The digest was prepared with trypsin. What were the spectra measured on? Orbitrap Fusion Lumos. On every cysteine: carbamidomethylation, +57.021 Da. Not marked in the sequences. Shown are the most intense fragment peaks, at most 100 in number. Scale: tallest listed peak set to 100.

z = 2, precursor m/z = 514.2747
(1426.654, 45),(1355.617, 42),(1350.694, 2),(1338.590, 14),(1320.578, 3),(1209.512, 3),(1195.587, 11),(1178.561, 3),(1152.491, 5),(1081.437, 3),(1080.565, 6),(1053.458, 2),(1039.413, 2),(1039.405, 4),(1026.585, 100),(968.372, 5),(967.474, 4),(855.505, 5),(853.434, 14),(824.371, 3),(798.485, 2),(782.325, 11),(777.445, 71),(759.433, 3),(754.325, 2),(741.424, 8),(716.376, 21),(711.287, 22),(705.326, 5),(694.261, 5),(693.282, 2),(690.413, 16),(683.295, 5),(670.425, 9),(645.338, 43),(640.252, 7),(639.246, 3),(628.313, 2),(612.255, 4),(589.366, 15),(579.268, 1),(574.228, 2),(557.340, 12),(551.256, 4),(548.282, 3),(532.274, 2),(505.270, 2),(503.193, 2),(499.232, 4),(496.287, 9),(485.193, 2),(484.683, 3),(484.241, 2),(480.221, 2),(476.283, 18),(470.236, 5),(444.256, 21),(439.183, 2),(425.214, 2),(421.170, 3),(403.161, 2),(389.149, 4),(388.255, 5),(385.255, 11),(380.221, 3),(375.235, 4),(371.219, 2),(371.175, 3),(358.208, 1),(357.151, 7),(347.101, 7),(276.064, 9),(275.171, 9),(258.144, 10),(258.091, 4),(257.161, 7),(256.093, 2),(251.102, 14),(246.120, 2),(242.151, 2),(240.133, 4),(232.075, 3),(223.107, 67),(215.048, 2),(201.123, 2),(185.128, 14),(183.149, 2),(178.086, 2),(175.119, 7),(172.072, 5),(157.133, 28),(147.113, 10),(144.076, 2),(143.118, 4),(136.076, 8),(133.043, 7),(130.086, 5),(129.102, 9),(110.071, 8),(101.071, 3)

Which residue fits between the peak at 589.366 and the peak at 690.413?
The step is 101.047; threonine (T) has residue mass 101.048 and matches it.

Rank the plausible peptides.
SYSTLTTVR (0.99)

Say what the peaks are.
175.119 y1, 375.235 y3, 476.283 y4, 589.366 y5, 690.413 y6, 777.445 y7, 251.102 b2, 439.183 b4, 853.434 b8, 257.161 y2-17, 358.208 y3-17, 759.433 y7-18, 380.221 y7-18^2, 421.170 b4-18, 223.107 a2, 505.270 precursor-18^2, 136.076 imm. Y
Looks chimeric with: LACDLNHAPCIQK/3 at m/z 513.92, with 147.113 y1, 185.128 b2, 275.171 y2, 388.255 y3, 548.282 y4, 645.338 y5, 716.376 y6, 824.371 b7, 967.474 y8, 1080.565 y9, 1152.491 b10, 1195.587 y10, 1355.617 y11, 1426.654 y12